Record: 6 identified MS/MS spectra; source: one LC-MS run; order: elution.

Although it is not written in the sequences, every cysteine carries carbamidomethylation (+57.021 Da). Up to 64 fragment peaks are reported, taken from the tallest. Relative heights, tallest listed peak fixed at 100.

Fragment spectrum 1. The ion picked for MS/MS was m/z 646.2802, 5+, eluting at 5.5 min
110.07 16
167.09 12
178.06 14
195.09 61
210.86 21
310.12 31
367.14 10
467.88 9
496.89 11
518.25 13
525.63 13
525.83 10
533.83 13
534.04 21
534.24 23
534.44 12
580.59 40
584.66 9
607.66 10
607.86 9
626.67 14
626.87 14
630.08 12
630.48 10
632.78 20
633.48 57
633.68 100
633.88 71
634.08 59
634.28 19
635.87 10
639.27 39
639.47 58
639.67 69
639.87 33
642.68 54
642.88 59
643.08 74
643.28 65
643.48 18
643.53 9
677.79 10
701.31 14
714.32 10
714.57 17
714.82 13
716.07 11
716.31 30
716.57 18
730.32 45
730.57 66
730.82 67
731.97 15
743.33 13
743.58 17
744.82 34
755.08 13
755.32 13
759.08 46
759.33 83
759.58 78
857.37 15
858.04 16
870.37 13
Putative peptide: GHDGPGHGGGGHRGHDGGHSHGGDM[Oxidation]SNRPVCR, 90%
Elemental formula: C125H187N55O44S2; Protein's organism: Homo sapiens
Fragment annotation: y8++ (518.25); y11++ (632.78); y12++ (701.31); y12+++ (467.88); y25+++ (857.37); b2 (195.09); b3 (310.12); b4 (367.14); b16++ (744.82); b16+++ (496.89); b19++ (870.37); b19+++ (580.59); a2 (167.09); precursor-CH4SO^5 (633.48); precursor-H2O^5 (642.68); precursor-NH3^5 (642.88); H immonium (110.07); precursor-CH4SO^5 M+1 (633.68); precursor-CH4SO^5 M+2 (633.88); precursor-CH4SO^5 M+3 (634.08); precursor-NH3^5 M+1 (643.08); precursor-NH3^5 M+2 (643.28); precursor-NH3^5 M+3 (643.48)

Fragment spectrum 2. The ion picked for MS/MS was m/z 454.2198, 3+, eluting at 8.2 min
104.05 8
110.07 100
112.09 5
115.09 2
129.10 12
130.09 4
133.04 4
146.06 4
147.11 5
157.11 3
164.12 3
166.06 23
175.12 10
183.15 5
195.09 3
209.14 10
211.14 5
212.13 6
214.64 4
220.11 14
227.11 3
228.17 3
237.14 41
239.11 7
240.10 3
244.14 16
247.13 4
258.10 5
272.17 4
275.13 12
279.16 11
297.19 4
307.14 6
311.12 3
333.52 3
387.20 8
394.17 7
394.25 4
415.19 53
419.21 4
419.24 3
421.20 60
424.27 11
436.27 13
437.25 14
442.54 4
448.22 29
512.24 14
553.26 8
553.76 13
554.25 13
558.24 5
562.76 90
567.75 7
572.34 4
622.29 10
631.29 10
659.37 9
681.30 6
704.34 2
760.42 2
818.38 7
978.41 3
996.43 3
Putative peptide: VHTGERPYNCK, 99%
Elemental formula: C57H89N19O18S
Fragment annotation: y1 (147.11); y2 (307.14); y5 (681.30); y6++ (419.21); y8++ (512.24); y9++ (562.76); y10++ (631.29); y10+++ (421.20); b2 (237.14); y1-H2O (129.10); y1-NH3 (130.09); y9-H2O++ (553.76); y9-NH3++ (554.25); y10-H2O++ (622.29); a2 (209.14); precursor-H2O+++ (448.22); int HT (239.11); H immonium (110.07); R-NH3 immonium (112.09); C(cam) immonium (133.04)

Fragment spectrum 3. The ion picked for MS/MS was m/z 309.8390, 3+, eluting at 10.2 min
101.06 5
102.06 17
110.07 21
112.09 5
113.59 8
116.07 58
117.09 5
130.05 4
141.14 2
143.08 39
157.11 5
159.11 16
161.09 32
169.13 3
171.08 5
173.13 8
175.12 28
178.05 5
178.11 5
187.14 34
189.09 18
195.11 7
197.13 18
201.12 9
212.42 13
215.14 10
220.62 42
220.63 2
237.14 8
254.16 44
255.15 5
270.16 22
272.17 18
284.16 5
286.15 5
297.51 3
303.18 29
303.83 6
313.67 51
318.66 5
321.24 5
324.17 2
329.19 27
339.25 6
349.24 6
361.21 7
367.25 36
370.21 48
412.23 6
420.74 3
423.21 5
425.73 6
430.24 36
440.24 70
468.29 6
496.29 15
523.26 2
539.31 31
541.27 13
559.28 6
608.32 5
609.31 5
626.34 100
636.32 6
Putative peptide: STLSVHQR, 99%
Elemental formula: C38H66N14O13; Protein's organism: Homo sapiens
Fragment annotation: y1 (175.12); y2 (303.18); y3 (440.24); y3++ (220.62); y4 (539.31); y4++ (270.16); y5 (626.34); y5++ (313.67); y6++ (370.21); y7++ (420.74); b2 (189.09); y1-H2O (157.11); y2-NH3 (286.15); y3-NH3 (423.21); y5-H2O (608.32); y5-NH3 (609.31); y6-H2O++ (361.21); b2-H2O (171.08); b3-H2O (284.16); a2 (161.09); precursor-H2O+++ (303.83); int LS-CO (173.13); int TL-CO (187.14); int TL-H2O (197.13); int LS (201.12); int TL (215.14); int VH (237.14); int SVH (324.17); H immonium (110.07); R-NH3 immonium (112.09)

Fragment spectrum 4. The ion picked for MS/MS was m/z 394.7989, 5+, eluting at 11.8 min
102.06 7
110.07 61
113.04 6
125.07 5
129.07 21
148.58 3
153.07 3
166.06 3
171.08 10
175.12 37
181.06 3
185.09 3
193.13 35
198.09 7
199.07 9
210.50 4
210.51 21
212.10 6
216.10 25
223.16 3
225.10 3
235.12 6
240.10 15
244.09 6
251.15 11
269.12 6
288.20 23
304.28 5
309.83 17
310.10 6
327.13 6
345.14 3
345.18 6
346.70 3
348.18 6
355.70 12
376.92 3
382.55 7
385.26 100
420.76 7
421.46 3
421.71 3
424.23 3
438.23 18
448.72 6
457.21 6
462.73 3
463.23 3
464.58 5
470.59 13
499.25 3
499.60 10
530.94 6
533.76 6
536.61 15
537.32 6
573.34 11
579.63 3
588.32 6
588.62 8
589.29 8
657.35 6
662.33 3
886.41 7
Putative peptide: TNEQSPHSQIHHSTPIR with an M+1 precursor, 85%; TNEQ[Deamidated]SPHSQIHHSTPIR, 5%
Elemental formula: C82H129N29O28; Protein's organism: Homo sapiens
Fragment annotation (first sequence): y1 (175.12); y2 (288.20); y3 (385.26); y3++ (193.13); y5 (573.34); y6++ (355.70); y7++ (424.23); y10++ (588.32); y11+++ (438.23); y12+++ (470.59); y13+++ (499.60); b2 (216.10); b3 (345.14); y6-H2O++ (346.70); b2-H2O (198.09); b2-NH3 (199.07); b3-H2O (327.13); int SP (185.09); int IH-CO (223.16); int HS (225.10); int PH (235.12); int NE (244.09); int IH (251.15); E immonium (102.06); H immonium (110.07)

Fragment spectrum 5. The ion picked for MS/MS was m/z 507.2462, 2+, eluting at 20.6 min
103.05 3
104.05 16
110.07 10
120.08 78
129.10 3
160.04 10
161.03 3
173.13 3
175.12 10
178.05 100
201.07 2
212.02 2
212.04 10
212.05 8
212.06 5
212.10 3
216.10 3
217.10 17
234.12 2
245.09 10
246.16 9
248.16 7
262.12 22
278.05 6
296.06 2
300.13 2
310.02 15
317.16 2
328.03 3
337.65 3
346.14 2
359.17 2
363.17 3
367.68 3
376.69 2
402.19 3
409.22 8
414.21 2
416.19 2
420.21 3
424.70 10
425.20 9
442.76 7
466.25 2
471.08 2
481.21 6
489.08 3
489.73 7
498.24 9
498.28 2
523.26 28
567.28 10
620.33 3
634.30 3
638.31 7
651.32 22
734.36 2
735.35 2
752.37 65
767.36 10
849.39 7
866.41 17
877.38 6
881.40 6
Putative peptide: FNTQNYAR, 99%
Elemental formula: C44H64N14O14; Protein's organism: Homo sapiens
Fragment annotation: y1 (175.12); y2 (246.16); y3 (409.22); y4 (523.26); y5 (651.32); y6 (752.37); y6++ (376.69); y7 (866.41); b2 (262.12); b3 (363.17); y5-NH3 (634.30); y6-H2O (734.36); y6-H2O++ (367.68); y7-NH3 (849.39); y7-H2O++ (424.70); y7-NH3++ (425.20); b2-NH3 (245.09); b3-NH3 (346.14); a2 (234.12); precursor-H2O++ (498.24); int NT (216.10); F immonium (120.08)

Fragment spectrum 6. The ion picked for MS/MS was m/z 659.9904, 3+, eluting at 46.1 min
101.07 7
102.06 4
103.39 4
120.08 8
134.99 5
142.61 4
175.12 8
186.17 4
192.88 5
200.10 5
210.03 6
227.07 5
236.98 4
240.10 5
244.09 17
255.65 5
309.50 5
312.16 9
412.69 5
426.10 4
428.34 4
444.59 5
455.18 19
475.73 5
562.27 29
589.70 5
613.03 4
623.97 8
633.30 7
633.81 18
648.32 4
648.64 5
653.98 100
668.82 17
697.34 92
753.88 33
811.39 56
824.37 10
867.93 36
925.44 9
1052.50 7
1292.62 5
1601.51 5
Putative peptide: QDIDLGAGREVFDYSHR, 99%
Elemental formula: C85H128N26O29; Protein's organism: Homo sapiens
Fragment annotation: y1 (175.12); y4 (562.27); y6 (824.37); y6++ (412.69); y10++ (633.30); y11++ (668.82); y12++ (697.34); y13++ (753.88); y14++ (811.39); y15++ (867.93); y16++ (925.44); b2 (244.09); b2-NH3 (227.07); b4-NH3 (455.18); a1 (101.07); precursor-H2O+++ (653.98); E immonium (102.06); F immonium (120.08)

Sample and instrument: Source species: Homo sapiens. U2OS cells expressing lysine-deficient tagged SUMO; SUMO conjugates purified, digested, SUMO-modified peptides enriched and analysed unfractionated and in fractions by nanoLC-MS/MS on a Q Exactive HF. Recorded for this sample: strain: U2OS; material: cells; method: Q Exactive HF; fraction: F3. Protease for the digest: trypsin. Fragmentation: HCD.